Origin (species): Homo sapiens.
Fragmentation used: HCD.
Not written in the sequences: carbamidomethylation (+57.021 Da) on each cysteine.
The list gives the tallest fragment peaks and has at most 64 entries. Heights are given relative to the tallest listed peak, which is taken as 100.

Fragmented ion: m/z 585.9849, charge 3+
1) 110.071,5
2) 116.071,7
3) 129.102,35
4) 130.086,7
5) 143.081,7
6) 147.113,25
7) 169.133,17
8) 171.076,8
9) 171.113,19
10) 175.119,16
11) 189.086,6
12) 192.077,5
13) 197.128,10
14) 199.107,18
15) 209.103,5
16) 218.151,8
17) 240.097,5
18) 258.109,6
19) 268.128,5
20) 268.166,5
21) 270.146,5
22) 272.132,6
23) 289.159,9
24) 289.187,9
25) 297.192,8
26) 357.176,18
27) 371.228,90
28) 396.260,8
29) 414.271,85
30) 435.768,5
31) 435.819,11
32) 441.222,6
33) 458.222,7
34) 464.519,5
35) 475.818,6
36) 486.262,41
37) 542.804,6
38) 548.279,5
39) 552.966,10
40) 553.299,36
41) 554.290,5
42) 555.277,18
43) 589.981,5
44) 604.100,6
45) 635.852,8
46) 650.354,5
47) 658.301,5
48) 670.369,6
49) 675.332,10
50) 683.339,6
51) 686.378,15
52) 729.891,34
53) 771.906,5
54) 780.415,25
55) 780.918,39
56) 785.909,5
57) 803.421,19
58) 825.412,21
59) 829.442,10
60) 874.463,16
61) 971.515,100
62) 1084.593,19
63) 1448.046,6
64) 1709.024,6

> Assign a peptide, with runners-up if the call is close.
VPTSTSVLPAKQEEAAK
ID confidence: 99%
Alternatives: none

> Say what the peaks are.
147.113 (y_1) | 218.151 (y_2) | 289.187 (y_3) | 675.332 (y_6) | 803.421 (y_7) | 874.463 (y_8) | 971.515 (y_9) | 1084.593 (y_10) | 542.804 (y_10 2+) | 635.852 (y_12 2+) | 686.378 (y_13 2+) | 729.891 (y_14 2+) | 780.415 (y_15 2+) | 552.966 (y_16 3+) | 197.128 (b_2) | 486.262 (b_5) | 129.102 (y_1-H2O) | 130.086 (y_1-NH3) | 658.301 (y_6-NH3) | 771.906 (y_15-NH3 2+) | 555.277 (b_6-H2O) | 169.133 (a_2) | 143.081 (AA internal) | 171.076 (TS-H2O internal) | 171.113 (PT-CO internal) | 189.086 (TS internal) | 199.107 (PT internal) | 240.097 (QE-H2O internal) | 258.109 (QE internal) | 297.192 (PAK internal) | 554.290 (PAKQE internal) | 683.339 (PAKQEE internal) | 780.918 (y_15 2+ 13C)